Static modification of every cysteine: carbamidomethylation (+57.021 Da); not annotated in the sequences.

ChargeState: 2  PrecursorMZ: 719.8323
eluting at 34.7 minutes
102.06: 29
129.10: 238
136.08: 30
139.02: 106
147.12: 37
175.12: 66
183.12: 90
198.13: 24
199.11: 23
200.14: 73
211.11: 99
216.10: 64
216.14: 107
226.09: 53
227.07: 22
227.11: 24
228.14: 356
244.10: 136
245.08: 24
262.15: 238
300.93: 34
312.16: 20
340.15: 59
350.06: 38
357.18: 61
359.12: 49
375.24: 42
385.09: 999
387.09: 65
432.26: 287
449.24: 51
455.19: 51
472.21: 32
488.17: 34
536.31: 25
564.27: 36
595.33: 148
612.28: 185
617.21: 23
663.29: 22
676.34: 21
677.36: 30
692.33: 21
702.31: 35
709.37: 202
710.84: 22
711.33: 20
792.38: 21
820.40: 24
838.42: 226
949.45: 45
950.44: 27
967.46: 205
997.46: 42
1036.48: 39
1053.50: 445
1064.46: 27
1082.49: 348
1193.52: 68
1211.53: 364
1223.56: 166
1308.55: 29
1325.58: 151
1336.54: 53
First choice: INEDEENYGISR
Match probability: 90%
Monoisotopic mass: 1437.6372 Da
Mass error: +8.9 ppm
Intensity explained: 54%
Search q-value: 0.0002
Measured neutral mass: 1437.650 Da
Matched peaks:
102.06  imm. E
136.08  imm. Y
175.12  y1
200.14  a2
211.11  b2-NH3
216.10  internal NE-CO
226.09  internal NE-H2O
227.07  internal ED-H2O
228.14  b2
244.10  internal NE
245.08  internal ED
262.15  y2
340.15  b3-NH3
357.18  b3
359.12  internal NED
375.24  y3
432.26  y4
455.19  b4-NH3
472.21  b4
488.17  internal NEDE
595.33  y5
663.29  y11++
709.37  y6
820.40  y7-H2O
838.42  y7
949.45  y8-H2O
950.44  y8-NH3
967.46  y8
1082.49  y9
1193.52  y10-H2O
1211.53  y10
1308.55  y11-NH3
1325.58  y11

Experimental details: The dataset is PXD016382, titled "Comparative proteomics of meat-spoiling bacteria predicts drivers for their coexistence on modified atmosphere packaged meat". Peptides were generated by digestion with trypsin. Recorded with HCD fragmentation (instrument: Q Exactive HF-X).